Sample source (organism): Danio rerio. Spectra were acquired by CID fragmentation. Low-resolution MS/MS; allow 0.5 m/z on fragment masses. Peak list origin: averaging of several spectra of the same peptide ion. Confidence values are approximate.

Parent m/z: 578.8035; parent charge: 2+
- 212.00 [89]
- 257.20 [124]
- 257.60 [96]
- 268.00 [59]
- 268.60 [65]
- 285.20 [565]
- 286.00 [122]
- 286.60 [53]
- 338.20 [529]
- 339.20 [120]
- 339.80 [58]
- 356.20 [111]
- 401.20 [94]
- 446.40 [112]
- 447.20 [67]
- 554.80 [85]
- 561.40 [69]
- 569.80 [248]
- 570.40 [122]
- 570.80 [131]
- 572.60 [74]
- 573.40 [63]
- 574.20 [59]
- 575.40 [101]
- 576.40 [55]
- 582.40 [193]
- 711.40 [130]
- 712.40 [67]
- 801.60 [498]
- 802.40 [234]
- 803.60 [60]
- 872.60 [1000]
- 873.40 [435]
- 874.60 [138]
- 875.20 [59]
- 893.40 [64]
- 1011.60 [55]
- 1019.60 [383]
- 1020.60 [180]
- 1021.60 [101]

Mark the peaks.
257.20 → a2
285.20 → b2
338.20 → b3-H2O
356.20 → b3
401.20 → y7++
446.40 → y4
569.80 → parent-H2O++
575.40 → y5
582.40 → b5
711.40 → b6
712.40 → b6 M+1
801.60 → y7
802.40 → y7 M+1
872.60 → y8
873.40 → y8 M+1
893.40 → b8-H2O
1019.60 → y9
1020.60 → y9 M+1

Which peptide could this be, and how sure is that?
HFAPEELSVK
How sure: firm
Other contenders: nothing close

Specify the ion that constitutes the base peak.
For m/z 872.60, the assignment is y8: the last 8 residues (APEELSVK), charge 1+.